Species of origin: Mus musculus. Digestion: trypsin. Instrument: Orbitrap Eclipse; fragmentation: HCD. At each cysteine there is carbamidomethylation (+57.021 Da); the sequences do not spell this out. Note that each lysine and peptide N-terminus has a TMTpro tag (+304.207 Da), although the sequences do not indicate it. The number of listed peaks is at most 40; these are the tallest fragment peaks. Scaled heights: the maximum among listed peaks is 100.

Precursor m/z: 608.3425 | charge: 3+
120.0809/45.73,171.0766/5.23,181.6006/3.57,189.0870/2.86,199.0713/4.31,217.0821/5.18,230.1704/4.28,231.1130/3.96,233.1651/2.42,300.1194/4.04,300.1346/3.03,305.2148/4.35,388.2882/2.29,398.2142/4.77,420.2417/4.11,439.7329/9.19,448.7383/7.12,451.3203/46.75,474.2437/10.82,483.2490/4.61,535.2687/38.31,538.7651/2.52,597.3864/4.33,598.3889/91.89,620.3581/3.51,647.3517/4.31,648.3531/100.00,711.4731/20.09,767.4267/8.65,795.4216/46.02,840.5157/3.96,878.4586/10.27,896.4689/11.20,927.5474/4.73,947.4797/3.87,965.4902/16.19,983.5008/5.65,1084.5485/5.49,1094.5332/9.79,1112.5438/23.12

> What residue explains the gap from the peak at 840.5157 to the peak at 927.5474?
The peaks are 87.0317 apart, matching serine (S) with residue mass 87.0320.

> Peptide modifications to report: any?
No, there is none to report.

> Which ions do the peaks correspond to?
451.3203 [y1 +K], 598.3889 [y2 +F], 711.4731 [y3 +I], 840.5157 [y4 +E], 927.5474 [y5 +S], 420.2417 [b1 +D], 535.2687 [b2 +D], 648.3531 [b3 +L], 795.4216 [b4 +F], 896.4689 [b5 +T], 983.5008 [b6 +S], 1112.5438 [b7 +E], 878.4586 [b5-H2O], 965.4902 [b6-H2O], 1094.5332 [b7-H2O], 620.3581 [a3], 767.4267 [a4], 1084.5485 [a7], 171.0766 [int(TS-H2O)], 189.0870 [int(TS)], 199.0713 [int(SE-H2O)], 217.0821 [int(SE)], 120.0809 [immonium F], 305.2148 [cleaved tag]

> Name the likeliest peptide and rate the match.
DDLFTSEIFK - near certain

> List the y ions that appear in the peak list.
y1, y2, y3, y4 and y5.

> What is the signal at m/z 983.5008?
The signal at m/z 983.5008 is annotated b6: the first 6 residues (DDLFTS), charge 1+.